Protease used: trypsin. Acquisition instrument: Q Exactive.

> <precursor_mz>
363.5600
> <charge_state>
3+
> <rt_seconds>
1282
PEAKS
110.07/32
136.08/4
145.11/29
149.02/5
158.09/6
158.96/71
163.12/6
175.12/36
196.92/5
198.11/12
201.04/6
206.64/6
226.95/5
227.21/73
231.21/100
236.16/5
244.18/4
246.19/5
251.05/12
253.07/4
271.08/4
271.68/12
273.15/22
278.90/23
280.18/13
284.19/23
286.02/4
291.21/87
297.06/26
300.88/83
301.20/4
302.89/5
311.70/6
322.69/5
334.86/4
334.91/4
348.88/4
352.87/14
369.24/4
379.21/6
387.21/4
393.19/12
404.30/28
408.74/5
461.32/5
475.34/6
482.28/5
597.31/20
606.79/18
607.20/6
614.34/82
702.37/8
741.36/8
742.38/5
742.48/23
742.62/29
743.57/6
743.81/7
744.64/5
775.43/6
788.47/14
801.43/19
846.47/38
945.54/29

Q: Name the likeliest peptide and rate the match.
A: [iTRAQ4plex]-RPTDALK[iTRAQ4plex] (prob. 0.95)

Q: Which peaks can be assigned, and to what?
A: 145.11 (tag ion); 291.21 (y1); 404.30 (y2); 475.34 (y3); 482.28 (b3-NH3); 597.31 (b4-NH3); 614.34 (b4); 788.47 (y6)

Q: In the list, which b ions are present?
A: b4.

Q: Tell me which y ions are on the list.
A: y1, y2, y3 and y6.

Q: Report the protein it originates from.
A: 16S rRNA (cytosine(967)-C(5))-methyltransferase (rsmB, A0A4T9VPV1), residues 340 to 346 (shared; other genes: 1).

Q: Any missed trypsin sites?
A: Missed sites: 0.